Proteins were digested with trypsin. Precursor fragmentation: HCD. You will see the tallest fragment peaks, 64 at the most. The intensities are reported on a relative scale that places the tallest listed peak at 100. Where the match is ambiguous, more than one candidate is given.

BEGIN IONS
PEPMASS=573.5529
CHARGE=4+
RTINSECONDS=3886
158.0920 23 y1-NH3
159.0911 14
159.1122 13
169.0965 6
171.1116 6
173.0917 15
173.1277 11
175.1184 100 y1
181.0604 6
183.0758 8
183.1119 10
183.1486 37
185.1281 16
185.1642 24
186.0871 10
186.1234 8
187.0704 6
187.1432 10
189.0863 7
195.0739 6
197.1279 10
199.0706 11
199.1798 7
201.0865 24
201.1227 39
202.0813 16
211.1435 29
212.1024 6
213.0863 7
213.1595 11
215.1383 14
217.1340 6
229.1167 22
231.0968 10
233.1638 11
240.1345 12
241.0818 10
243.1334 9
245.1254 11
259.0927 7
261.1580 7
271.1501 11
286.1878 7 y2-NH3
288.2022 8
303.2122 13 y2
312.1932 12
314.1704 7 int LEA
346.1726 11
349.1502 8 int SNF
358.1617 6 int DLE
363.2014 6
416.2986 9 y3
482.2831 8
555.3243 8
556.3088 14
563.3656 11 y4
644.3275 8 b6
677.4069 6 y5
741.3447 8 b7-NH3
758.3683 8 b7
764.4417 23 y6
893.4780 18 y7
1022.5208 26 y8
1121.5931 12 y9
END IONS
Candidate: KSDLEANVEALVEESNFLKR
Posterior probability: 0.99
Lower-ranked matches: nothing close
PTMs: none
Elemental formula: C99H163N27O35
Monoisotopic mass: 2290.1805 Da
Error: +0.9 ppm
Matched intensity: 34%
Backbone bonds with an ion: 11 of 19
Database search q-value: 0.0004
Residues the ladder does not order: K1-A6, V8-L11